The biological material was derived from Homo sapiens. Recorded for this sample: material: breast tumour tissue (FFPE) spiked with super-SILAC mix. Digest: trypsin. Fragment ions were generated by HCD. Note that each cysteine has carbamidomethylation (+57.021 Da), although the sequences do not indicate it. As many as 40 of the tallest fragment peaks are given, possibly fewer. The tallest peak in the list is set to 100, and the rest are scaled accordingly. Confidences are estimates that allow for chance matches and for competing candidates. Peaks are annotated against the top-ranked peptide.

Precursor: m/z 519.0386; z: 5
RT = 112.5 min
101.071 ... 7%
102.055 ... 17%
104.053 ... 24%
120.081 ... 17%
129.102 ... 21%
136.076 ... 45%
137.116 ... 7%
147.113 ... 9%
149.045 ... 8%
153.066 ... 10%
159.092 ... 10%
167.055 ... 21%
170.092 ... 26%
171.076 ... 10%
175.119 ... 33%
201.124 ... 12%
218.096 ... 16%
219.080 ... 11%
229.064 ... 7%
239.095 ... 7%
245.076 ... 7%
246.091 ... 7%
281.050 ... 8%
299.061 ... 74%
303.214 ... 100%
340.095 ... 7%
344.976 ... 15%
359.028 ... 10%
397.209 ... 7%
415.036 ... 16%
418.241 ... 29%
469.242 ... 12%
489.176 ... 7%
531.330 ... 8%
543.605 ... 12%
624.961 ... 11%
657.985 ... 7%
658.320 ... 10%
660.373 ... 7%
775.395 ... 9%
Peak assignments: y2+ = 303.214, immonium Y = 136.076, y1+ = 175.119, y3+ = 418.241, immonium M = 104.053, immonium E = 102.055, a2+ = 218.096, y12+++ = 543.605, y14+++ = 624.961, y15+++ M+1 = 658.320, y6+ = 775.395, y4+ = 531.330, int(ED) = 245.076, immonium Q = 101.071, y15+++ = 657.985, y5+ = 660.373, b2-NH3+ = 229.064, b4+ = 489.176, b2+ = 246.091
Top candidate: NMQDMVEDYRNKYEDEIN(+0.98)KR
Chance of being right: 0.99
Calculated mass: 2590.1428 Da; Precursor error: +5.3 ppm; Explained intensity: 53%; Bond coverage: 11 of 19; Source protein: Keratin, type II cytoskeletal 1 (KRT1, P04264); Protein positions: 258-277; Species: Homo sapiens